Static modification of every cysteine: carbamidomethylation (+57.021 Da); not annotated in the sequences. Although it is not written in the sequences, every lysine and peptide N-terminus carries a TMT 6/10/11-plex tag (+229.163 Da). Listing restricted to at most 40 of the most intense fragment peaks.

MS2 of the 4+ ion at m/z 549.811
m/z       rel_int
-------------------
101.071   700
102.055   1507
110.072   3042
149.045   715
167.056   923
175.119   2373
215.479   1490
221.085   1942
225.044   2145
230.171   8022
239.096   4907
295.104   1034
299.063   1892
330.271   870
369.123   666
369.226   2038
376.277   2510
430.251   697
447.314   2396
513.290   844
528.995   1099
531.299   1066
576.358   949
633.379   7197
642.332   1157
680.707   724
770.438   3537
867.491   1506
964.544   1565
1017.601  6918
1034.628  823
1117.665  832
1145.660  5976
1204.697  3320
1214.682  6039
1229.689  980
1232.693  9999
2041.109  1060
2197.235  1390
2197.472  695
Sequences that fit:
  AETEKQSPPHGEAK | firm, 99%
PTMs: only the fixed ones
Calculated mass: 2195.2155 Da
Bond coverage: 11 of 13
Protein match: Brefeldin A-inhibited guanine nucleotide-exchange protein 1 (ARFGEF1, Q9Y6D6)
Order taken from the database: A1-E2, E4-K5
Assignments:
Imm-Q	101.071
Imm-E	102.055
Imm-H	110.072
whole tag	230.171
y1	376.277
b2	430.251
y2	447.314
b3-H2O	513.290
b3	531.299
y3	576.358
y4	633.379
b4-H2O	642.332
y5	770.438
y6	867.491
y7	964.544
b5	1017.601
a6	1117.665
b6	1145.660
a7	1204.697
b7-H2O	1214.682
b7	1232.693

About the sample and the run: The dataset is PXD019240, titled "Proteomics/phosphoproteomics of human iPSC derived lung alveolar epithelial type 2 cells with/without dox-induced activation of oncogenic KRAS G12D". This sample is of Homo sapiens origin. Recorded for this sample: strain: iPSC line with NKX2-1 GFP and SFTPC tdTomato reporters; material: iPSC-derived alveolar epithelial type 2 cells; genotype: doxycycline-inducible KRAS G12D in AAVS1; extract: whole proteome; tmt mix: doxycycline vs vehicle. The sample was digested using trypsin. The experiment used Q Exactive HF-X as its mass spectrometer. Note that fragments of known charge are reported as if singly charged.